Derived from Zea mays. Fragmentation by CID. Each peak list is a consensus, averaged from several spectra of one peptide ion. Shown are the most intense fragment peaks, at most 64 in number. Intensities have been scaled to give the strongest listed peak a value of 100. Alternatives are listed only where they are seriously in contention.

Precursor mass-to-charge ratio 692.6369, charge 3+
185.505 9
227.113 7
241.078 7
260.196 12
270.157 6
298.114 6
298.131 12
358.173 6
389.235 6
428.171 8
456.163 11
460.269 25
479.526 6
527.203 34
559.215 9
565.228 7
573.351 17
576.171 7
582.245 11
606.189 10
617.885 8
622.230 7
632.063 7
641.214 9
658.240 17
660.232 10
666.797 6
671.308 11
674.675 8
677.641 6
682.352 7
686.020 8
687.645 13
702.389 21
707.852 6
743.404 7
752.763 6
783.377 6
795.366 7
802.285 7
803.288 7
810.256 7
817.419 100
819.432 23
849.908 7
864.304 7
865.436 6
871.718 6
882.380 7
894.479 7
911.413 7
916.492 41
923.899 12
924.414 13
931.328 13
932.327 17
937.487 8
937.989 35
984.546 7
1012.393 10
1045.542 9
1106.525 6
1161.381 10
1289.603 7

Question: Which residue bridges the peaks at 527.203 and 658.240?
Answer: Gap of 131.037 observed, consistent with residue mass 131.040 for methionine (M).

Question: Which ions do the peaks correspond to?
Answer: 260.20 is y2, 298.13 is internal PEA, 389.24 is y3, 428.17 is a4, 456.16 is b4, 460.27 is y4, 527.20 is b5, 573.35 is y5, 641.21 is b6-NH3, 658.24 is b6, 702.39 is y6, 817.42 is y7, 916.49 is y8, 923.90 is y16 2+, 924.41 is y16 2+ 13C, 1045.54 is y9, 1289.60 is y11

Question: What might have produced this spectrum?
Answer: DNPEAMEEDEVDEIAEIK - 0.99